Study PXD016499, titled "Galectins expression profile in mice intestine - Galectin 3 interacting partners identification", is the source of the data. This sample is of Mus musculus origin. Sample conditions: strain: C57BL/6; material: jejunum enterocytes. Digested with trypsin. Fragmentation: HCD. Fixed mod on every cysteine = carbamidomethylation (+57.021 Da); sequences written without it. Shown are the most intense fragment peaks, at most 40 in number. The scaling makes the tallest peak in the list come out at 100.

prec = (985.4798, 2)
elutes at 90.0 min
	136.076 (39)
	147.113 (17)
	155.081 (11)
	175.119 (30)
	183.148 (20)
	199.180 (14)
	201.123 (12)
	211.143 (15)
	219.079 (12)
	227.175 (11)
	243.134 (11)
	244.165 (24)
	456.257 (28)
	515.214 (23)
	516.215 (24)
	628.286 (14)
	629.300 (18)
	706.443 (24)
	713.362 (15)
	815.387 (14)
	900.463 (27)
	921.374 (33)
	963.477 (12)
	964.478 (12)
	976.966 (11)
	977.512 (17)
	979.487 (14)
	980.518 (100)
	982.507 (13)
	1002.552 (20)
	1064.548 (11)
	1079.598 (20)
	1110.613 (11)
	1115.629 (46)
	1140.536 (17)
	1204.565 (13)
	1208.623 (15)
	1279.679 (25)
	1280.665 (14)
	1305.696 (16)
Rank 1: SMMNGGLAEVPGLSFNFAK, probable, 90%
Chemical formula: C87H136N22O26S2; Monoisotopic mass: 1968.9438 Da; Error: +0.7 ppm; Bond coverage: 7 of 18; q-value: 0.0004; Source protein: Peroxisomal multifunctional enzyme type 2 (Hsd17b4, P51660); Location: 384-402; Observed mass: 1968.945 Da; Residues the ladder does not order: S1-M2, M3-L7, P11-L13, S14-A18
Peak annotations: 147.113 -> y(1); 713.362 -> y(6); 980.518 -> y(9); 1079.598 -> y(10); 1208.623 -> y(11); 1279.679 -> y(12); 219.079 -> b(2); 201.123 -> y(2)-NH3; 963.477 -> y(9)-NH3; 976.966 -> prec-NH3²⁺; 964.478 -> y(9)-NH3 13C